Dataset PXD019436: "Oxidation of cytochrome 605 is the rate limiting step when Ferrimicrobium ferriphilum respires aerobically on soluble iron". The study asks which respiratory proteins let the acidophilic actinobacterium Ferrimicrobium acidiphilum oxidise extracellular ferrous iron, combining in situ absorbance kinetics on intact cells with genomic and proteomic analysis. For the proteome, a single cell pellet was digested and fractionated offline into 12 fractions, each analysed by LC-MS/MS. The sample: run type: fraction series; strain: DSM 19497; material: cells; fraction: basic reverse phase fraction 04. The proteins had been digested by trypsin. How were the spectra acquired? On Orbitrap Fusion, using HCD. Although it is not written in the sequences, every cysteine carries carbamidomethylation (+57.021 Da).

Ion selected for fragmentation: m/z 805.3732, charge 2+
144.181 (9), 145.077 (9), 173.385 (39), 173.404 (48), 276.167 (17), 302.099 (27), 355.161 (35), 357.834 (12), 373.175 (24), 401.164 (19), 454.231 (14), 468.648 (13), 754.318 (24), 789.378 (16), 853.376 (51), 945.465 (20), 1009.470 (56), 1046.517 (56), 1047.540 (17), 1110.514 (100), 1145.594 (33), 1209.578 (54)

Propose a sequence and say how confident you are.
{"EGDVVTGVVSQ(+0.98)M(+15.99)DTR": "95%"}

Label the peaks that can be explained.
y2	276.167
b3	302.099
a4	373.175
b4	401.164
y6	754.318
y7-CH4SO	789.378
y7	853.376
y9-CH4SO	945.465
y9	1009.470
y10-CH4SO	1046.517
y10	1110.514
y11	1209.578

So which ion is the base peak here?
Ion y10 is the peak at m/z 1110.514: the last 10 residues (TGVVSQMDTR), charge 1+.

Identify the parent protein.
Transcription termination/antitermination protein NusA (nusA, A0A0D8FWS4), residues 115 to 129.

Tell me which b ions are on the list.
b3 and b4.